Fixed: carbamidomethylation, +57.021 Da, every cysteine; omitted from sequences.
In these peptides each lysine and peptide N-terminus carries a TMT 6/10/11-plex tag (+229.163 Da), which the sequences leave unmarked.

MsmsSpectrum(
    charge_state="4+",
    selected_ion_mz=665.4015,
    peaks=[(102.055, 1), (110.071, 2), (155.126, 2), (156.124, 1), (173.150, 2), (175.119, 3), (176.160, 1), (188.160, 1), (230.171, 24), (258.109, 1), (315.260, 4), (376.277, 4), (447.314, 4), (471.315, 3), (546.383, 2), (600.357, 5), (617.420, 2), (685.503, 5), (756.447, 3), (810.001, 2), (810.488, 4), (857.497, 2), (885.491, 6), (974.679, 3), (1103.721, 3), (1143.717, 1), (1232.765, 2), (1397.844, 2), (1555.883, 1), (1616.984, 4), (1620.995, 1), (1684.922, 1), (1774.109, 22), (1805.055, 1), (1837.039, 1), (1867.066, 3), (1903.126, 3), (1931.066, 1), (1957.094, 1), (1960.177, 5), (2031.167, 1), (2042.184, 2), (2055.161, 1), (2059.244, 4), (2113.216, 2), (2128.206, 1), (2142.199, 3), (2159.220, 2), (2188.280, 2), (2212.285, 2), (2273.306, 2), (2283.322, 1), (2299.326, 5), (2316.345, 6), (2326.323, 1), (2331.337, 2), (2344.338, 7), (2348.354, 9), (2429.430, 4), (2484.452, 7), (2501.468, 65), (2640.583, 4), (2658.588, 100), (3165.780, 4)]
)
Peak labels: y1 +K = 376.277, y2 +A = 447.314, y3 +V = 546.383, y4 +A = 617.420, y5 +K = 974.679, y6 +E = 1103.721, y7 +E = 1232.765, y10 +PSK = 1774.109, y12 +GE = 1960.177, y13 +V = 2059.244, y14 +E = 2188.280, y15 +Q = 2316.345, b2 +IQ = 471.315, b3 +E = 600.357, b5 +VG = 756.447, b6 +E = 885.491, b10 = 1555.883, b11 +E = 1684.922, b12 +K = 2042.184, b13 +A = 2113.216, b14 +V = 2212.285, b15 +A = 2283.322, y15-NH3 = 2299.326, a1 = 315.260, a6 = 857.497, parent = 2658.588, immonium E = 102.055, whole tag = 230.171
Ranked matches:
1. IQEVGEPSKEEKAVAK (99%)
Elemental formula: C107[13C]16H208N24[15N]4O35
Theoretical neutral mass: 2657.5775 Da
Error: -0.2 ppm
Explained intensity: 58%
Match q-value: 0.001
Source protein: Translocation protein SEC62 (SEC62, Q99442)
Stretches of unproven order: P7-K9

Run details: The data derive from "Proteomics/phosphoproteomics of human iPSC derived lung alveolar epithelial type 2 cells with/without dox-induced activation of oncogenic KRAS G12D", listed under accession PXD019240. Origin (species): Homo sapiens. Sample details: strain: iPSC line with NKX2-1 GFP and SFTPC tdTomato reporters; material: iPSC-derived alveolar epithelial type 2 cells; genotype: doxycycline-inducible KRAS G12D in AAVS1; extract: whole proteome; tmt mix: doxycycline vs vehicle. Proteolytic enzyme: trypsin. Instrument used: Q Exactive HF-X. The peak lists were processed by MaxQuant, which moves fragments of known charge to their 1+ m/z.